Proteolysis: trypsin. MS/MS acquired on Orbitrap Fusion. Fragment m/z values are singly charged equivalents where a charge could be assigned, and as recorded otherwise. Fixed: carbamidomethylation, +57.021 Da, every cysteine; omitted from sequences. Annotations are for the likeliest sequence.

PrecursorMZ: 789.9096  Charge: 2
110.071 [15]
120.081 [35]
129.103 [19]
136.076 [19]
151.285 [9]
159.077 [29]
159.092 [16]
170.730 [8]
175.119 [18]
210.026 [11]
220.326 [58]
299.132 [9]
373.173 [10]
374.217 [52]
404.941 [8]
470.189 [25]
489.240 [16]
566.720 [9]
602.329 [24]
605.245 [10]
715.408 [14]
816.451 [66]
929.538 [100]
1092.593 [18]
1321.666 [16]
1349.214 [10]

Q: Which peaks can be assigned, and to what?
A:
- 136.076: immonium Y
- 159.077: b2
- 175.119: y1
- 373.173: b4
- 374.217: y3
- 470.189: b5-NH3
- 489.240: y4
- 602.329: y5
- 715.408: y6
- 816.451: y7
- 929.538: y8
- 1092.593: y9
- 1321.666: y11

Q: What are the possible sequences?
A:
- TGVDNYLTLLDAQR, near certain, 99%

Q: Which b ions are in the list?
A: b2 and b4.

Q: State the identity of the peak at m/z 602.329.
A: At m/z 602.329 the ion is y5, which denotes the last 5 residues (LDAQR), charge 1+.

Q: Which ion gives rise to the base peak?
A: m/z: 929.538 | Ion: y8 | Description: the last 8 residues (LTLLDAQR), charge 1+

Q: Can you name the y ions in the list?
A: y1, y3, y4, y5, y6, y7, y8, y9 and y11.